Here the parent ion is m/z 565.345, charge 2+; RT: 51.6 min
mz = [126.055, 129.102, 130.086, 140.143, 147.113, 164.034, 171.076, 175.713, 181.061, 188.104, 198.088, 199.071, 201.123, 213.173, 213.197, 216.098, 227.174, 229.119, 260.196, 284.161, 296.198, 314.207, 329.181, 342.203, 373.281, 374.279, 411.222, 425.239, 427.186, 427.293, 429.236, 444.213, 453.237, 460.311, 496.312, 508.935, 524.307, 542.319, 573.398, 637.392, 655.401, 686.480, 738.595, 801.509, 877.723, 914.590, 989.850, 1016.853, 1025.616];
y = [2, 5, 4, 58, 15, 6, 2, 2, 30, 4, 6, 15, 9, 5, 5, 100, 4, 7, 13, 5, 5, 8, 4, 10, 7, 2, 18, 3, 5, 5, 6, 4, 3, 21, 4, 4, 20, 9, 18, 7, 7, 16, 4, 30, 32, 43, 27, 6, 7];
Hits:
* SQLDILSLLK | near certain, 99%
Formula: C51H92N12O16
Theoretical neutral mass: 1128.6754 Da
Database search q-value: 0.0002
Organism: Homo sapiens
Neutral mass: 1128.675 Da
Stretches of unproven order: S1-Q2
Peaks accounted for: {"y1-H2O": 129.102, "y1-NH3": 130.086, "y1": 147.113, "a2": 188.104, "b2-H2O": 198.088, "b2-NH3": 199.071, "int. LS": 201.123, "b2": 216.098, "int. IL": 227.174, "int. LD": 229.119, "y2": 260.196, "int. ILS-H2O": 296.198, "int. ILS": 314.207, "b3": 329.181, "int. LDI": 342.203, "y3": 373.281, "b4-NH3": 427.186, "int. ILSL": 427.293, "int. DILS": 429.236, "b4": 444.213, "y4": 460.311, "y5": 573.398, "y6": 686.480, "y7": 801.509, "y8": 914.590, "y9-NH3": 1025.616}

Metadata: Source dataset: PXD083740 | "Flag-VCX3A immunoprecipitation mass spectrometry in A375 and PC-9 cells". The sample under study is from Homo sapiens. Recorded for this sample: material: nuclear extract; genotype: doxycycline-inducible 3xFlag-VCX3A; extract: anti-Flag immunoprecipitate. Protein cleavage by trypsin. Acquisition: HCD on Q Exactive HF.